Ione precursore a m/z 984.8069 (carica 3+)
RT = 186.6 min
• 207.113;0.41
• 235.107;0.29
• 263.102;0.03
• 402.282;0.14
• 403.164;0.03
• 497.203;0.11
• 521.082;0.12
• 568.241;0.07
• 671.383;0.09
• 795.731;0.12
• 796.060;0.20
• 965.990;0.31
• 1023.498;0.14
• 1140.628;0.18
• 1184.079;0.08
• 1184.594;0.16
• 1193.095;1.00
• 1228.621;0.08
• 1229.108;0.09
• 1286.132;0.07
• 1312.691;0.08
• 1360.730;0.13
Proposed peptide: SFFDAPEIDGSVFIDGDHGFKPGDKVR [0.90]
Mods: none
Formula: C134H194N34O42
Calculated mass: 2951.4090 Da
Precursor mass error: -3.4 ppm
Cleavages seen: 9 of 26
Organism: Pseudomonas putida
Observed mass: 2951.399 Da
Order taken from the database: S1-F2, P6-I8, G10-D17, H18-K21, P22-D24, K25-R27
Interpreted peaks:
402.282	y3
671.383	y6
1140.628	y10
965.990	y18(2+)
1023.498	y19(2+)
1193.095	y22(2+)
1228.621	y23(2+)
1286.132	y24(2+)
235.107	b2
497.203	b4
568.241	b5
1184.079	y22-H2O(2+)
207.113	a2
263.102	internal-FD

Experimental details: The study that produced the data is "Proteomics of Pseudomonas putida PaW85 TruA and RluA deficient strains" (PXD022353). Sampled organism(s): Pseudomonas putida KT2440. Recorded for this sample: strain: PaW85 (KT2440 isogenic); material: whole cells; genotype: truA deletion; medium: M9 glucose + casamino acids; time: mid-log phase. Digest: trypsin. Recorded on LTQ Orbitrap XL.